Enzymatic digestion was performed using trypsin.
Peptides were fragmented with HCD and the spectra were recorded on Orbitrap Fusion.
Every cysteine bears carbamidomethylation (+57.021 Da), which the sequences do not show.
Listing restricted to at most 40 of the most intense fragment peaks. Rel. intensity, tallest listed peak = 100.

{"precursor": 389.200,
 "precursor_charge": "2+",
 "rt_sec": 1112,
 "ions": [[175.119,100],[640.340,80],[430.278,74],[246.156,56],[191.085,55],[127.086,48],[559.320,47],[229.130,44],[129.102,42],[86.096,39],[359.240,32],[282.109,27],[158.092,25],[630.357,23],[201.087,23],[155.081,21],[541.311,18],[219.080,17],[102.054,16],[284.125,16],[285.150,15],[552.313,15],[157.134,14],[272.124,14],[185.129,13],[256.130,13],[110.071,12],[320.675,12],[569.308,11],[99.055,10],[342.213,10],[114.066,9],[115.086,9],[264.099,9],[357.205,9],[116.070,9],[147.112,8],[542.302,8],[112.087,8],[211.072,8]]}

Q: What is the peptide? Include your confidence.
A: M[Oxidation]AEAIAR 0.99

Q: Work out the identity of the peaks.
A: y1 (175.119); y2 (246.156); y3 (359.240); y4 (430.278); y5 (559.320); y6 (630.357); b2 (219.080); y1-NH3 (158.092); y2-NH3 (229.130); y3-NH3 (342.213); y5-H2O (541.311); b2-CH4SO (155.081); b3-CH4SO (284.125); a2 (191.085); int AI-CO (157.134); int AI (185.129); int AE (201.087); int AEA (272.124); Imm-L/I (86.096); Imm-E (102.054); Imm-R-NH3 (112.087)